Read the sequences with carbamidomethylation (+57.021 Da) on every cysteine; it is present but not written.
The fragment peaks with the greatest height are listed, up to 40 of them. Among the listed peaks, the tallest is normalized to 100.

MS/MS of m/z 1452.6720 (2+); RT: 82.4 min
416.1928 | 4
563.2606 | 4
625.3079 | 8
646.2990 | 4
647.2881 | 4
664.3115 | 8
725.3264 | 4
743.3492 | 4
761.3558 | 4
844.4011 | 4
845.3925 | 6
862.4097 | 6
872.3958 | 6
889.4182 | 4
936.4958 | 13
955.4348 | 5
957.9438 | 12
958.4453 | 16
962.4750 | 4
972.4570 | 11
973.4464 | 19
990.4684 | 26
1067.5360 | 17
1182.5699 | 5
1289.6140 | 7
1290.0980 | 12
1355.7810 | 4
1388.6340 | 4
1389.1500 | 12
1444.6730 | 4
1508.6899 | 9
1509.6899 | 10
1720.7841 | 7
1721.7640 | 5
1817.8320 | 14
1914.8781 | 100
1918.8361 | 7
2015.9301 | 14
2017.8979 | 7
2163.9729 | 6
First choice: GAPTPFGNFTPPPDYYDMPTITWYR 0.90
Backbone bonds with an ion: 11 of 24
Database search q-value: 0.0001
Observed mass: 2903.329 Da
Marked peaks:
416.1928,int(PFGN)
563.2606,int(PFGNF)
625.3079,y4
664.3115,int(PFGNFT)
725.3264,b8-NH3
872.3958,b9-NH3
889.4182,b9
936.4958,y7
957.9438,y15²⁺
958.4453,y15²⁺ iso1
962.4750,a10
972.4570,b10-H2O
973.4464,b10-NH3
990.4684,b10
1067.5360,y8
1182.5699,y9
1289.6140,y21²⁺
1388.6340,y23²⁺
1508.6899,y11
1509.6899,y11 iso1
1720.7841,y13
1817.8320,y14
1914.8781,y15
2015.9301,y16

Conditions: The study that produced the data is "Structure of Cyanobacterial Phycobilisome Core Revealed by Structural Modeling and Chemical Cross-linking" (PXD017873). Species: Synechocystis sp. PCC 6803 substr. GT-S. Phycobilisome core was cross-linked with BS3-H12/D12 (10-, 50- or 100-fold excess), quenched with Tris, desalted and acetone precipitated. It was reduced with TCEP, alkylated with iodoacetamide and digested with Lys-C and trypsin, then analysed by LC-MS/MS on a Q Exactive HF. The sample: treatment: BS3 chemical cross-linking. The peptides come from proteins digested with trypsin. Tandem mass spectra were obtained on Q Exactive HF.